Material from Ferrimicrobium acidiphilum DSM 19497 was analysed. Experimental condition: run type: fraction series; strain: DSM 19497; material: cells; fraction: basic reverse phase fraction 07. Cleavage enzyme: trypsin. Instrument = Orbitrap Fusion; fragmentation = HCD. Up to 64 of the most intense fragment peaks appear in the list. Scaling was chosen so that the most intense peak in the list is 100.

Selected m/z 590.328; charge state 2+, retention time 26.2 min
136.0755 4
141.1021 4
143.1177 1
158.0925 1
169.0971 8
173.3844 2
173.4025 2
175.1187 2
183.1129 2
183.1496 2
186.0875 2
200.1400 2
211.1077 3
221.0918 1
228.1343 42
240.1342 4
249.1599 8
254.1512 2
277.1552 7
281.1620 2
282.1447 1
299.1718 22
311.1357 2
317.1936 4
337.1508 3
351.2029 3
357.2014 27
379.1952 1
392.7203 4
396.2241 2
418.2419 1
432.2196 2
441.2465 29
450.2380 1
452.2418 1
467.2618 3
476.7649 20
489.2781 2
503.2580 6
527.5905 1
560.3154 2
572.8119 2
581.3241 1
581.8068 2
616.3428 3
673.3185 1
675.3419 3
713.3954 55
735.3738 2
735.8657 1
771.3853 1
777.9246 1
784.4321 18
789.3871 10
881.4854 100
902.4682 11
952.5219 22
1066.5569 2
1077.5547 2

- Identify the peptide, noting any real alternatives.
  #1 LNAPAPIADAAR, probability 99%

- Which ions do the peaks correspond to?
  y1 (175.12); y3 (317.19); y4 (432.22); y5 (503.26); y6 (616.34); y7 (713.40); y7 2+ (357.20); y8 (784.43); y8 2+ (392.72); y9 (881.49); y9 2+ (441.25); y10 (952.52); y10 2+ (476.76); y11 (1066.56); b2 (228.13); b3 (299.17); b4 (396.22); b5 (467.26); y1-NH3 (158.09); b2-NH3 (211.11); b3-H2O (281.16); b3-NH3 (282.14); b4-NH3 (379.20); b5-NH3 (450.24); a2 (200.14); parent-H2O 2+ (581.32); int. AP-CO (141.10); int. AP (169.10); int. NA (186.09); int. APA (240.13)

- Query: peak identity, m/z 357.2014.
  What appears at m/z 357.2014 is y7 2+, namely the last 7 residues (PIADAAR), charge 2+.

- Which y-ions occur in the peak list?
  y1, y3, y4, y5, y6, y7, y8, y9, y10 and y11.

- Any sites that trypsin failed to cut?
  No, none.